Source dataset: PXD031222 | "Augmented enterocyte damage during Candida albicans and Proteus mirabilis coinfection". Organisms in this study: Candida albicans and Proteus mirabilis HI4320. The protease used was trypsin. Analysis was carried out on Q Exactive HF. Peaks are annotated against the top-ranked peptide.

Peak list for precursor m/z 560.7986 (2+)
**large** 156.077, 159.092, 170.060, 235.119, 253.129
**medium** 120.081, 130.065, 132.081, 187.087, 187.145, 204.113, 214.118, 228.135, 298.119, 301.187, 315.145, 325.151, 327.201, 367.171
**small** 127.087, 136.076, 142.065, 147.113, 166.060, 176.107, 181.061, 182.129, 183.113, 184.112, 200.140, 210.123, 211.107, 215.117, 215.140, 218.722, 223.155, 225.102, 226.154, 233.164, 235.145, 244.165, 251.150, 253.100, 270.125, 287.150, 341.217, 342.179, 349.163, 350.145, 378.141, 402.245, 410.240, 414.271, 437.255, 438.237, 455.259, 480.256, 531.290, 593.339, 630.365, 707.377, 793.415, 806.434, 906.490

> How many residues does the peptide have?
9 amino acid residues.

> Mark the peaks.
| m/z | ion |
|---|---|
| 156.077 | y1 +H |
| 253.129 | y2 +P |
| 367.171 | y3 +N |
| 480.256 | y4 +I |
| 593.339 | y5 +L |
| 707.377 | y6 +N |
| 315.145 | b2 +WQ |
| 235.119 | y2-H2O |
| 349.163 | y3-H2O |
| 350.145 | y3-NH3 |
| 298.119 | b2-NH3 |
| 287.150 | a2 |
| 327.201 | internal-VNL |
| 341.217 | internal-NLI |
| 342.179 | internal-QVN |
| 455.259 | internal-QVNL |
| 159.092 | Imm-W |

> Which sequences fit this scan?
WQVNLINPH
Estimated probability: 99%

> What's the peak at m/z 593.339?
The ion at m/z 593.339 is y5, corresponding to the last 5 residues (LINPH), charge 1+.

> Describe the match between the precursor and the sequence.
m/z (calc) = 560.7985; error = +0.1 ppm.

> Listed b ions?
b2.

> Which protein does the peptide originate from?
Sigma 54 modulation protein (PMI0391, B4EUX2, Proteus mirabilis), residues 30 to 38.